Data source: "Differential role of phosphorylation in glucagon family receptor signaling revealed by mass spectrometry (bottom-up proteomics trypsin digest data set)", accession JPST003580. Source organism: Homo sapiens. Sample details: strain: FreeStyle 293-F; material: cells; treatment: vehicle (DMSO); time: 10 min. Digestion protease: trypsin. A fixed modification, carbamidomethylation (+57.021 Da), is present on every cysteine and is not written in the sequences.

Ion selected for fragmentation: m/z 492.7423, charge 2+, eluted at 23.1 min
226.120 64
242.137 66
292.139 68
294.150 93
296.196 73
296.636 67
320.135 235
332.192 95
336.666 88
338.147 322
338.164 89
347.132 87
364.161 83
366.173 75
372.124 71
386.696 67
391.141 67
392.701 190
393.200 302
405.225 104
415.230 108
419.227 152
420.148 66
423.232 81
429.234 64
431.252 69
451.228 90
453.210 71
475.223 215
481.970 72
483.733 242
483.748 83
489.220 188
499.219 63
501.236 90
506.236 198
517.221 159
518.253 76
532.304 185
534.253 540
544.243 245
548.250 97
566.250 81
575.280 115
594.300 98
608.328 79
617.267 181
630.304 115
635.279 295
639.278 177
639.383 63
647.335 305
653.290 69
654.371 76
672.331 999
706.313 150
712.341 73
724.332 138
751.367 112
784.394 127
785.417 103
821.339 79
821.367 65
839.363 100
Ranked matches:
1. EAHIDSANK | 99%
Modified residues: none | Theoretical neutral mass: 983.4672 Da | Share of listed intensity explained: 41% | Backbone bonds with an ion: 6 of 8 | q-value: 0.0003 | Source protein: Myosin-9 (MYH9, P35579) | Protein positions: 1623-1631
Fragment ions: 226.12 b4²⁺; 320.14 b3-H2O; 332.19 y3; 338.15 b3; 392.70 y7²⁺; 419.23 y4; 423.23 a4; 451.23 b4; 453.21 int(HIDS); 483.73 prec-H2O²⁺; 517.22 y5-NH3; 534.25 y5; 548.25 b5-H2O; 566.25 b5; 630.30 y6-NH3; 635.28 b6-H2O; 647.34 y6; 653.29 b6; 706.31 b7-H2O; 724.33 b7; 784.39 y7; 821.34 b8-NH3